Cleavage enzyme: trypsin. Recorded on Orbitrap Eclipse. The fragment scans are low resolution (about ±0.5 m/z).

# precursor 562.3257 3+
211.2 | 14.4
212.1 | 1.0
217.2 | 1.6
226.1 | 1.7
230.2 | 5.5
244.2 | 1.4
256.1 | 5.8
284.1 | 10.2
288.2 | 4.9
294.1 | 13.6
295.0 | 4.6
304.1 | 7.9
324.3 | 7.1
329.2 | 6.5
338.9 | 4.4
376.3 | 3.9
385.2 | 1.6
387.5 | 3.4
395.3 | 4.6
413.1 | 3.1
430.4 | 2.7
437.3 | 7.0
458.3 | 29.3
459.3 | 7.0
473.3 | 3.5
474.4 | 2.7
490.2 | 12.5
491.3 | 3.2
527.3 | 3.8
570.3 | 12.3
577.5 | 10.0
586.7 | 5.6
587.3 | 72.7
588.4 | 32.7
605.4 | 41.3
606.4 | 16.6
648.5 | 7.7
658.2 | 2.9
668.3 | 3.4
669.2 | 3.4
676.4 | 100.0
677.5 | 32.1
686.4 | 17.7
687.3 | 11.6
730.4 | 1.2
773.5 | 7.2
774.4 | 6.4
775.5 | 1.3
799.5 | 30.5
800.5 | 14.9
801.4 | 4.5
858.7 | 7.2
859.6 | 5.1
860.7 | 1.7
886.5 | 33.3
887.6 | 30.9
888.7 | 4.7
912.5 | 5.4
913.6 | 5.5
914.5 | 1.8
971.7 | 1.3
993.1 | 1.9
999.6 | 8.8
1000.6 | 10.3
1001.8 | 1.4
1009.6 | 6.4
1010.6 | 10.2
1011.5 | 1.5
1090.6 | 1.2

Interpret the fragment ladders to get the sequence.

The neutral mass calculated from the precursor m/z 562.3257 and charge 3+ is 1683.955 Da.

y series (read from the C-terminus; start 19.018, water plus a proton):
y2 304.1: +285.1 = a mass that would fit E + R, or V + W
y3 490.2: +186.1 = W
y4 587.3: +97.1 = P
y5 686.4: +99.1 = V
y6 799.5: +113.1 = L/I
y7 912.5: +113.0 = L/I
y8 1009.6: +97.1 = P
Final y -> MH+: 675.4 = an unassigned stretch

The b ladder begins at 1.007 (a proton) and is read from the N-terminus:
b1 329.2: +328.2 = V with the terminal +229.16
b2 458.3: +129.1 = E
b3 605.4: +147.1 = F
b4 676.4: +71.0 = A
b5 773.5: +97.1 = P
b6 886.5: +113.0 = L/I
b7 999.6: +113.1 = L/I

Together the steps give (tmt)-VEFAPLLVPW(285.1 Da), with each open stretch written as its mass. L stands for leucine or isoleucine, which have the same mass.

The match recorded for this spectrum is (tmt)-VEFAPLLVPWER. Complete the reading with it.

- ER: calculated 285.144, observed 285.1
Whole peptide: calculated 1683.955 Da, measured 1683.955.

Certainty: 99%
Annotated peaks: 676.4: b(4), 587.3: y(4), 605.4: b(3), 886.5: b(6), 588.4: y(4) isotope, 677.5: b(4) isotope, 799.5: y(6), 458.3: b(2), 686.4: y(5), 606.4: b(3) isotope, 800.5: y(6) isotope, 294.1: y(4)++, 490.2: y(3), 570.3: y(4)-NH3, 577.5: a(3), 999.6: b(7), 304.1: y(2), 773.5: b(5), 459.3: b(2) isotope, 329.2: b(1), 1009.6: y(8), 912.5: y(7), 473.3: y(3)-NH3, 668.3: y(5)-H2O, 430.4: a(2)